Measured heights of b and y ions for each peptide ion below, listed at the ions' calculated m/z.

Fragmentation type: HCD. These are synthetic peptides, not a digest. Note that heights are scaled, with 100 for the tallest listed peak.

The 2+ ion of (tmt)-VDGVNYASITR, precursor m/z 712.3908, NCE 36
175.119 (rel. int. 69) [y1]
276.167 (rel. int. 12) [y2]
329.239 (rel. int. 35) [b1]
389.251 (rel. int. 4) [y3]
444.266 (rel. int. 87) [b2]
476.283 (rel. int. 10) [y4]
501.287 (rel. int. 20) [b3]
547.320 (rel. int. 13) [y5]
600.355 (rel. int. 33) [b4]
710.383 (rel. int. 9) [y6]
714.398 (rel. int. 81) [b5]
824.426 (rel. int. 15) [y7]
877.462 (rel. int. 26) [b6]
923.495 (rel. int. 7) [y8]
948.499 (rel. int. 25) [b7]
980.516 (rel. int. 100) [y9]
1035.531 (rel. int. 27) [b8]
1095.543 (rel. int. 38) [y10]

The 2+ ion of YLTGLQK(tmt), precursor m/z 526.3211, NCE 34
277.155 (rel. int. 27) [b2]
337.724 (rel. int. 2) [y4^2+]
376.276 (rel. int. 61) [y1]
378.202 (rel. int. 6) [b3]
388.247 (rel. int. 11) [y5^2+]
435.224 (rel. int. 6) [b4]
504.334 (rel. int. 100) [y2]
617.418 (rel. int. 15) [y3]
674.440 (rel. int. 40) [y4]
775.488 (rel. int. 48) [y5]

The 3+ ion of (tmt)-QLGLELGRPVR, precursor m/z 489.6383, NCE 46
175.119 (rel. int. 69) [y1]
186.124 (rel. int. 2) [y3^2+]
264.174 (rel. int. 1) [y4^2+]
274.187 (rel. int. 4) [y2]
292.685 (rel. int. 3) [y5^2+]
349.227 (rel. int. 15) [y6^2+]
358.229 (rel. int. 88) [b1]
371.240 (rel. int. 44) [y3]
413.748 (rel. int. 2) [y7^2+]
471.313 (rel. int. 32) [b2]
498.801 (rel. int. 6) [y9^2+]
527.341 (rel. int. 6) [y4]
528.334 (rel. int. 100) [b3]
548.837 (rel. int. 3) [b8^2+]
555.343 (rel. int. 6) [y10^2+]
584.363 (rel. int. 4) [y5]
641.418 (rel. int. 25) [b4]
697.447 (rel. int. 3) [y6]
770.461 (rel. int. 15) [b5]
826.489 (rel. int. 2) [y7]
883.545 (rel. int. 1) [b6]
939.573 (rel. int. 2) [y8]
940.567 (rel. int. 2) [b7]
996.595 (rel. int. 4) [y9]
1109.679 (rel. int. 3) [y10]

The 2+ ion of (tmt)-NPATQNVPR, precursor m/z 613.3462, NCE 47
175.119 (rel. int. 36) [y1]
272.172 (rel. int. 50) [y2]
344.213 (rel. int. 100) [b1]
371.240 (rel. int. 7) [y3]
441.266 (rel. int. 15) [b2]
485.283 (rel. int. 8) [y4]
613.342 (rel. int. 33) [y5]
714.389 (rel. int. 9) [y6]
741.409 (rel. int. 14) [b5]
785.426 (rel. int. 5) [y7]
855.452 (rel. int. 16) [b6]
882.479 (rel. int. 24) [y8]

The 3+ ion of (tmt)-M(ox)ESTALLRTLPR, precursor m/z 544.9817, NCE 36
175.119 (rel. int. 97) [y1]
272.172 (rel. int. 51) [y2]
321.706 (rel. int. 8) [y5^2+]
377.206 (rel. int. 9) [b1]
378.248 (rel. int. 12) [y6^2+]
385.256 (rel. int. 31) [y3]
434.790 (rel. int. 6) [y7^2+]
470.309 (rel. int. 41) [y8^2+]
486.303 (rel. int. 100) [y4]
506.248 (rel. int. 15) [b2]
520.832 (rel. int. 49) [y9^2+]
564.348 (rel. int. 81) [y10^2+]
574.321 (rel. int. 10) [b8^2+]
624.845 (rel. int. 10) [b9^2+]
628.870 (rel. int. 86) [y11^2+]
681.387 (rel. int. 17) [b10^2+]
694.328 (rel. int. 18) [b4]
729.913 (rel. int. 9) [b11^2+]
755.489 (rel. int. 5) [y6]
765.365 (rel. int. 46) [b5]
878.449 (rel. int. 22) [b6]
1040.657 (rel. int. 3) [y9]

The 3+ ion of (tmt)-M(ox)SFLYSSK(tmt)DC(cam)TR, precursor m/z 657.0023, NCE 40
175.119 (rel. int. 50) [y1]
276.167 (rel. int. 11) [y2]
377.206 (rel. int. 5) [b1]
436.197 (rel. int. 100) [y3]
454.745 (rel. int. 8) [y5^2+]
464.238 (rel. int. 8) [b2]
498.261 (rel. int. 11) [y6^2+]
541.777 (rel. int. 9) [y7^2+]
551.224 (rel. int. 11) [y4]
611.306 (rel. int. 11) [b3]
623.308 (rel. int. 14) [y8^2+]
679.850 (rel. int. 10) [y9^2+]
724.390 (rel. int. 10) [b4]
753.385 (rel. int. 45) [y10^2+]
767.405 (rel. int. 3) [b9^2+]
796.901 (rel. int. 35) [y11^2+]
995.514 (rel. int. 8) [y6]
1082.546 (rel. int. 20) [y7]
1245.609 (rel. int. 21) [y8]
1358.694 (rel. int. 6) [y9]
1505.762 (rel. int. 2) [y10]

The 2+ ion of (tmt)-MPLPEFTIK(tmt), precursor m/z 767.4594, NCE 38
361.211 (rel. int. 100) [b1]
376.276 (rel. int. 50) [y1]
458.263 (rel. int. 19) [b2]
482.289 (rel. int. 12) [y6^2+]
489.360 (rel. int. 19) [y2]
571.348 (rel. int. 33) [b3]
590.407 (rel. int. 22) [y3]
737.476 (rel. int. 23) [y4]
797.443 (rel. int. 8) [b5]
866.518 (rel. int. 5) [y5]
944.511 (rel. int. 5) [b6]
963.571 (rel. int. 61) [y6]
1045.559 (rel. int. 5) [b7]
1076.655 (rel. int. 4) [y7]
1158.643 (rel. int. 2) [b8]
1173.708 (rel. int. 33) [y8]